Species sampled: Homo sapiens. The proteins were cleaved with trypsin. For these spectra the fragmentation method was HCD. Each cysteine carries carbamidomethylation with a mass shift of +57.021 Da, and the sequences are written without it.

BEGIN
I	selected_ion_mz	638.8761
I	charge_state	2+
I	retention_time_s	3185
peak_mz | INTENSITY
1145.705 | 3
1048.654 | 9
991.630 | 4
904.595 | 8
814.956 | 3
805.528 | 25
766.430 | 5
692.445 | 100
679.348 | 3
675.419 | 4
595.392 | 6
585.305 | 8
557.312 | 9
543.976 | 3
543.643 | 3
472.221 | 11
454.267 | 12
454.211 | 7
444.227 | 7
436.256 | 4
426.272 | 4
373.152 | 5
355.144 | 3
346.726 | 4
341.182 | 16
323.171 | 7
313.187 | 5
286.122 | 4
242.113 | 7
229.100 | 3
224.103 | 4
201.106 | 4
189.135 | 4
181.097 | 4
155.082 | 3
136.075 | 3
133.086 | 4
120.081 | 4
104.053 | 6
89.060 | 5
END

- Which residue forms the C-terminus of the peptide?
  R = arginine.

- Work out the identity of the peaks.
  189.135 is y1, 595.392 is y5, 692.445 is y6, 346.726 is y6++, 805.528 is y7, 904.595 is y8, 991.630 is y9, 1048.654 is y10, 1145.705 is y11, 229.100 is b2, 286.122 is b3, 373.152 is b4, 472.221 is b5, 585.305 is b6, 675.419 is y6-NH3, 355.144 is b4-H2O, 454.211 is b5-H2O, 201.106 is a2, 444.227 is a5, 557.312 is a6, 155.082 is PG internal, 224.103 is PGS-H2O internal, 242.113 is PGS internal, 341.182 is PGSV internal, 454.267 is PGSVI internal, 104.053 is immonium M

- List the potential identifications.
  MPGSVIPPPLVR[Methyl], 0.99

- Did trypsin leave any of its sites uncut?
  None.

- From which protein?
  Transcriptional repressor p66-alpha (GATAD2A, Q86YP4), residues 214 to 225.

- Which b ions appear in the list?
  b2, b3, b4, b5 and b6.

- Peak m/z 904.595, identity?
  The peak at m/z 904.595 is assigned to y8, which represents the last 8 residues (VIPPPLVR), charge 1+.